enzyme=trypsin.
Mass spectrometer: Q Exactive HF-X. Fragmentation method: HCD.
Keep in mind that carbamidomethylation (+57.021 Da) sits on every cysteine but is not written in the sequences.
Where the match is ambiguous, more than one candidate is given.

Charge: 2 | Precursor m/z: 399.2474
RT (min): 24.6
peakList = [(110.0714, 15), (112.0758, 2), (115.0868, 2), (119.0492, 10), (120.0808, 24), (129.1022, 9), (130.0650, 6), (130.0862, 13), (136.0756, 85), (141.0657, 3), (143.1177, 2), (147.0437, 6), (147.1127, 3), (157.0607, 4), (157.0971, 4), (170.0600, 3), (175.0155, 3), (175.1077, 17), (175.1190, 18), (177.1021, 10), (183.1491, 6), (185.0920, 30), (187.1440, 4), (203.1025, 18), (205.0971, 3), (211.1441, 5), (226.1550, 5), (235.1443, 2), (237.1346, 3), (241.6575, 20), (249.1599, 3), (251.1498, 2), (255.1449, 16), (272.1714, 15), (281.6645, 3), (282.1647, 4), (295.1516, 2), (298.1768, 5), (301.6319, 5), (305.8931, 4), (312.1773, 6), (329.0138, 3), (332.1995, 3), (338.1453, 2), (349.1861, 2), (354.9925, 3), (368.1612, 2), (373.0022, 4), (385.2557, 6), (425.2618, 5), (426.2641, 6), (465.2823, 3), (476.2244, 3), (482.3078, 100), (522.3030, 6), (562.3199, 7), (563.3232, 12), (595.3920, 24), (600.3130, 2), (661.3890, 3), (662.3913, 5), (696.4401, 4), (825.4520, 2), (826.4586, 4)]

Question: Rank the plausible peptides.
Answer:
- TTLPLPR 0.99

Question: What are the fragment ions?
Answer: 175.1077 -> a2, 175.1190 -> y1, 183.1491 -> internal LP-CO, 185.0920 -> b2-H2O, 203.1025 -> b2, 211.1441 -> internal LP, 241.6575 -> y4++, 255.1449 -> y2-NH3, 272.1714 -> y2, 298.1768 -> b3-H2O, 385.2557 -> y3, 465.2823 -> y4-NH3, 482.3078 -> y4, 595.3920 -> y5, 696.4401 -> y6
Likely co-fragmented peptide: YGFYVHLHR (3+), giving 312.1773 -> y2, 368.1612 -> b3, 425.2618 -> y3, 562.3199 -> y4, 661.3890 -> y5